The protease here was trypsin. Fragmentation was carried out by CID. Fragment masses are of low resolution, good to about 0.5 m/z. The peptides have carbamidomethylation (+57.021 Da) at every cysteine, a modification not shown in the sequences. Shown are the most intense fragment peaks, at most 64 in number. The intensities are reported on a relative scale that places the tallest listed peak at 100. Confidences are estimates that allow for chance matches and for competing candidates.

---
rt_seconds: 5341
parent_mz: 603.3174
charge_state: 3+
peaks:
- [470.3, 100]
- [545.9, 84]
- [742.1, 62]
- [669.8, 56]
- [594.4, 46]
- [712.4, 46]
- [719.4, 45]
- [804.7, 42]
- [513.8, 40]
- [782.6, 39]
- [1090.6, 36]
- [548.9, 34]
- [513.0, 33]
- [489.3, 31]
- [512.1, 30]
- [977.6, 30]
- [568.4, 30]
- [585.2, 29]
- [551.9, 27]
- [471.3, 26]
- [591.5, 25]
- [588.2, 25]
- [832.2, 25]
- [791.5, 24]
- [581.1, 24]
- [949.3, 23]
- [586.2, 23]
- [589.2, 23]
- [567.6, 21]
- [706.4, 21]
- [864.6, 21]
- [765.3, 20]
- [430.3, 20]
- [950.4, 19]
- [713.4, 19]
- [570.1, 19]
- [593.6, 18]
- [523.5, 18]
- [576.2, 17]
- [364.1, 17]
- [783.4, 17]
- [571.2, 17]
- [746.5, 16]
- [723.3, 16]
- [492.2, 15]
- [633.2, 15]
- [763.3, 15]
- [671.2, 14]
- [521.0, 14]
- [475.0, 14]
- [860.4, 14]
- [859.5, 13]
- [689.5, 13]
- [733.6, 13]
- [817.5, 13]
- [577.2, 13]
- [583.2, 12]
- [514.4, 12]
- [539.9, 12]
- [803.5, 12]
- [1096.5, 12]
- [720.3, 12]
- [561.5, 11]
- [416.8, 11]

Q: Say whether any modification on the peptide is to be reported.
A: No modification to report.

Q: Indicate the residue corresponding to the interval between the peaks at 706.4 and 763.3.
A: For a gap of 56.9, the match is glycine (G), with residue mass 57.0.

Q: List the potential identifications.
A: SIDYNLGWFLEPVVR
Estimated confidence: near certain

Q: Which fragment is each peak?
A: 430.3 = y7^2+; 470.3 = y4; 471.3 = y4 isotope; 523.5 = y8^2+; 548.9 = b9^2+; 551.9 = y9^2+; 576.2 = b5-NH3; 669.8 = b11^2+; 706.4 = b6; 712.4 = y6; 713.4 = y6 isotope; 763.3 = b7; 804.7 = y13^2+; 817.5 = b14^2+; 859.5 = y7; 1096.5 = b9

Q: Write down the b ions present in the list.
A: b6, b7, b9, b11 and b14.

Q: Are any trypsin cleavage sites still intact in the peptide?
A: Zero missed sites.

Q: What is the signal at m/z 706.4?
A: You are looking at b6 at m/z 706.4, which corresponds to the first 6 residues (SIDYNL), charge 1+.